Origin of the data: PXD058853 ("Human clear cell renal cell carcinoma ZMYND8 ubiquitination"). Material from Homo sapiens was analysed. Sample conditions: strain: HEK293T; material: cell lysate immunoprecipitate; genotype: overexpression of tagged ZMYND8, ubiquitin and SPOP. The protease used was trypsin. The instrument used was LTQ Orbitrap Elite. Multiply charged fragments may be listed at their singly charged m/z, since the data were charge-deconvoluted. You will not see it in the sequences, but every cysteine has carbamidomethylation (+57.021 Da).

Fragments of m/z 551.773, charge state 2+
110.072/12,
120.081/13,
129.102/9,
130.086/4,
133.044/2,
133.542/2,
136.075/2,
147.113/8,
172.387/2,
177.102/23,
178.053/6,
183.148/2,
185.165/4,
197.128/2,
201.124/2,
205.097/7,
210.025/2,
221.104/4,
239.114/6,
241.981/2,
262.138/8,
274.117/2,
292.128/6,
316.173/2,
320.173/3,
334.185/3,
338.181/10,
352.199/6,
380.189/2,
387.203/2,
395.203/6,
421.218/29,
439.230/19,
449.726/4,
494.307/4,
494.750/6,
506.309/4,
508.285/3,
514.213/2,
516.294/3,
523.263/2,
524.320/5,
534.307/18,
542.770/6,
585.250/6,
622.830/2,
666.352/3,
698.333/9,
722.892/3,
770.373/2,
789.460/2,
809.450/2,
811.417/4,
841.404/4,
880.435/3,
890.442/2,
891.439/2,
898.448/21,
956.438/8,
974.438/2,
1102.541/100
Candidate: GFSLLATEDK plus a sodium ion in place of a proton (+21.982 Da), site not determined
Certainty: 0.90
Measured neutral mass: 1101.531 Da
Annotation:
120.081,imm(F)
129.102,y1-H2O+
130.086,y1-NH3+
147.113,y1+
177.102,a2+
205.097,b2+
262.138,y2+
274.117,b3-H2O+
292.128,b3+
387.203,b4-H2O+
449.726,y8++
514.213,y4+
523.263,y9++
542.770,parent-H2O++
585.250,y5+
698.333,y6+
811.417,y7+
841.404,b8+
880.435,y8-H2O+
898.448,y8+
956.438,b9+
1102.541,parent+